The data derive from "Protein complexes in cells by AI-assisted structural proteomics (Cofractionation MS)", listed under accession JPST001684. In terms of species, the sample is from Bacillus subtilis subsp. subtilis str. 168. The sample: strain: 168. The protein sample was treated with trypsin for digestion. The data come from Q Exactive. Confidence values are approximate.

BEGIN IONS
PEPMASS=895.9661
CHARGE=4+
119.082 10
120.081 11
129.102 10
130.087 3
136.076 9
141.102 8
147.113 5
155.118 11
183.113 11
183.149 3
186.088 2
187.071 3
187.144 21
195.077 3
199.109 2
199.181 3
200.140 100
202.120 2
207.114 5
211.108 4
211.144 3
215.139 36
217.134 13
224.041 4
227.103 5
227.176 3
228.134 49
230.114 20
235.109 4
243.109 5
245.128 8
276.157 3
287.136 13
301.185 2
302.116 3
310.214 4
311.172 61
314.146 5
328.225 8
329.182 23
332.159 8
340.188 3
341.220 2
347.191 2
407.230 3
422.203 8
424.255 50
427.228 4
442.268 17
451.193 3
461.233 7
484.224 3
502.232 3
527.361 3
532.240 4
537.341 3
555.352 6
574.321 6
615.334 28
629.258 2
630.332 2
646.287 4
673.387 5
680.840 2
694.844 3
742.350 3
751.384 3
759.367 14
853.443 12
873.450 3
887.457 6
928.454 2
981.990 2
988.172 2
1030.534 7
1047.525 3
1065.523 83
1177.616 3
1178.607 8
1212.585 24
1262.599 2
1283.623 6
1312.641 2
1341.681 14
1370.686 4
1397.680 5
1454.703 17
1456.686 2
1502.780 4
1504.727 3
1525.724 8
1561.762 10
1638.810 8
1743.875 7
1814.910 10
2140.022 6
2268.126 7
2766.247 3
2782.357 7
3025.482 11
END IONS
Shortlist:
  NITILPFSAENIKPGM(ox)TVIAGNAFPDTHPEIEK [near certain]
Theoretical neutral mass: 3579.8283 Da | Error: +1.9 ppm | Intensity explained: 75% | Backbone bonds with an ion: 19 of 32 | From protein: UDP-N-acetylmuramate--L-alanine ligase (murC, P40778) | Organism: Bacillus subtilis | Neutral mass: 3579.835 Da | Stretches of unproven order: N1-I2, P6-F7, S8-A9, E10-I12, P14-V18, P25-D26, T27-H28, P29-I31
Peak assignments: 120.081 (immonium F) | 129.102 (y1-H2O) | 130.087 (y1-NH3) | 147.113 (y1) | 183.149 (int. LP-CO) | 186.088 (int. NA) | 187.144 (int. IT-CO) | 199.109 (int. PE-CO) | 199.181 (int. IL-CO) | 200.140 (a2) | 207.114 (int. FS-CO) | 211.108 (b2-NH3) | 211.144 (int. LP) | 215.139 (int. IT) | 217.134 (int. PF-CO) | 227.103 (int. PE) | 227.176 (int. IL) | 228.134 (b2) | 235.109 (int. FS) | 243.109 (int. AGN) | 245.128 (int. PF) | 276.157 (y2) | 301.185 (a3) | 302.116 (int. PGM(ox)) | 310.214 (int. ITI-H2O) | 311.172 (b3-H2O) | 314.146 (int. AGNA) | 328.225 (int. ITI) | 329.182 (b3) | 332.159 (int. PFS) | 340.188 (int. PEI) | 341.220 (int. VIAG) | 424.255 (b4-H2O) | 427.228 (y7^2) | 442.268 (b4) | 451.193 (int. PDTH) | 502.232 (int. PGM(ox)TV) | 532.240 (int. PFSAE) | 537.341 (b5-H2O) | 555.352 (b5) | 615.334 (y5) | 646.287 (int. PFSAEN) | 853.443 (y7) | 1047.525 (y9-H2O) | 1065.523 (y9) | 1212.585 (y10) | 1283.623 (y11) | 1312.641 (y24^2) | 1397.680 (y12) | 1454.703 (y13) | 1456.686 (y27-NH3^2) | 1504.727 (y28-H2O^2) | 1525.724 (y14) | 1561.762 (y29-NH3^2) | 1638.810 (y15) | 2140.022 (y20) | 2268.126 (y21) | 2782.357 (y26)